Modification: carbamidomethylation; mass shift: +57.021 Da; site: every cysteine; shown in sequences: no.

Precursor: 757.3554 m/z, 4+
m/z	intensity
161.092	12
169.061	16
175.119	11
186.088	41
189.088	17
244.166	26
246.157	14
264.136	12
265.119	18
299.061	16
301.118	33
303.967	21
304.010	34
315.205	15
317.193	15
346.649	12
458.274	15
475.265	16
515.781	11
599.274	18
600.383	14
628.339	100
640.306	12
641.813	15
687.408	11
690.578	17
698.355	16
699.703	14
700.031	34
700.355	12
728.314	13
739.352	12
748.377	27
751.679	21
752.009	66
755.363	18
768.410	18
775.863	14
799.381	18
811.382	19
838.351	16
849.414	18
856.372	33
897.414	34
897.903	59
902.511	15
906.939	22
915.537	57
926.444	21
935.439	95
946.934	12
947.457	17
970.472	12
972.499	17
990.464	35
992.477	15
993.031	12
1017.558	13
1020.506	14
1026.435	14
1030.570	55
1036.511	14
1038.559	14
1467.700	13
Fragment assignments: a2 (161.092), y1 (175.119), b2 (189.088), y2 (246.157), y4 (475.265), b7-H2O (640.306), y12++ (641.813), y13++ (698.355), y14++ (755.363), y7 (768.410), y16++ (849.414), y17++ (906.939), y18-H2O++ (926.444), y18++ (935.439), y20++ (1020.506), b11-H2O (1026.435), y10 (1038.559)
Possible peptides: {"STPTAEAEEAGIGDTSNLEDQAAGHVTQAR": 0.90}
Formula: C122H196N38O52
Theoretical neutral mass: 3025.3861 Da
Share of listed intensity explained: 24%
Bond coverage: 13 of 29
Organism: Bos taurus
Measured neutral mass: 3025.392 Da
Order taken from the database: S1-T2, P3-A10, G11-I12, T15-S16, E19-D20, Q21-A23, G24-V26, T27-Q28

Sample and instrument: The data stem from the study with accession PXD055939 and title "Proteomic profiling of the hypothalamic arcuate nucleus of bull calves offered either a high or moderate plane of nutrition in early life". Sample from Bos taurus. Conditions of this sample: material: hypothalamic arcuate nucleus. Proteolysis was carried out with trypsin. How were the spectra acquired? On Q Exactive HF, using HCD.